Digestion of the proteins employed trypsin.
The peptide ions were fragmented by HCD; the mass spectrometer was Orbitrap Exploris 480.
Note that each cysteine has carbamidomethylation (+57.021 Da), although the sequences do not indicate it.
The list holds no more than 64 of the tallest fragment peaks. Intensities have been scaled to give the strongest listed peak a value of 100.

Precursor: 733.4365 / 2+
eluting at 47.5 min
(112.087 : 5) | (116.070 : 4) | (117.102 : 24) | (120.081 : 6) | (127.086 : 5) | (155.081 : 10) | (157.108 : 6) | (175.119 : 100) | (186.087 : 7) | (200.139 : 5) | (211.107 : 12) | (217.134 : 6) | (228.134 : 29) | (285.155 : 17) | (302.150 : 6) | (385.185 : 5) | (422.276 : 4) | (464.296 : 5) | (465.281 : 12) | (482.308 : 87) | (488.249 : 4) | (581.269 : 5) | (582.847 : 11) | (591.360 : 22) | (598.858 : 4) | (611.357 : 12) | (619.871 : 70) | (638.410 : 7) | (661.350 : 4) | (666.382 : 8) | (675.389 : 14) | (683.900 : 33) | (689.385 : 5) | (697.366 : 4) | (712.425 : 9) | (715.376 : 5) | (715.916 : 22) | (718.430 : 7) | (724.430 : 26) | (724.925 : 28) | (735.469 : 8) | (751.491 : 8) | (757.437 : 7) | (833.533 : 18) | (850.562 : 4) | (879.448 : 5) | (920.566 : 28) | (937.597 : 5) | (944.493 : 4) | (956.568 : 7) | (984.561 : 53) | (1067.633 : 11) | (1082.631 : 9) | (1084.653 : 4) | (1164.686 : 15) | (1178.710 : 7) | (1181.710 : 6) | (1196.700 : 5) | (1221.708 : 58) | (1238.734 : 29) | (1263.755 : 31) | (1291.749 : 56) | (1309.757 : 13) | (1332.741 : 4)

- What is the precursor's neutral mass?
  1464.858 Da, i.e. (m/z − 1.00728) × 2.

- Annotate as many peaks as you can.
  imm. R-NH3 at 112.087, imm. F at 120.081, int(GP-CO) at 127.086, int(GP) at 155.081, y1-H2O at 157.108, y1 at 175.119, int(QG) at 186.087, a2 at 200.139, b2-NH3 at 211.107, b2 at 228.134, b3 at 285.155, int(GPF) at 302.150, y4-H2O at 464.296, y4-NH3 at 465.281, y4 at 482.308, y10-NH3++ at 582.847, y10++ at 591.360, y11-NH3++ at 611.357, y11++ at 619.871, y5 at 638.410, y12-NH3++ at 675.389, y12++ at 683.900, b7-H2O at 697.366, b7 at 715.376, precursor-H2O++ at 724.430, precursor-NH3++ at 724.925, y6 at 751.491, y7-NH3 at 833.533, y7 at 850.562, y8-NH3 at 920.566, y8 at 937.597, a9 at 956.568, b9 at 984.561, y9-NH3 at 1067.633, y9 at 1084.653, y10-NH3 at 1164.686, y10 at 1181.710, y11-NH3 at 1221.708, y11 at 1238.734, a12 at 1263.755, b12 at 1291.749

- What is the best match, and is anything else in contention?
  1) VQGPFSVIRPPLR (0.99)

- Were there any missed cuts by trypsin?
  No missed cleavages.

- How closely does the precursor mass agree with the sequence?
  Theoretical m/z 733.4355; mass error +1.3 ppm.

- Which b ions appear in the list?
  b2, b3, b7, b9 and b12.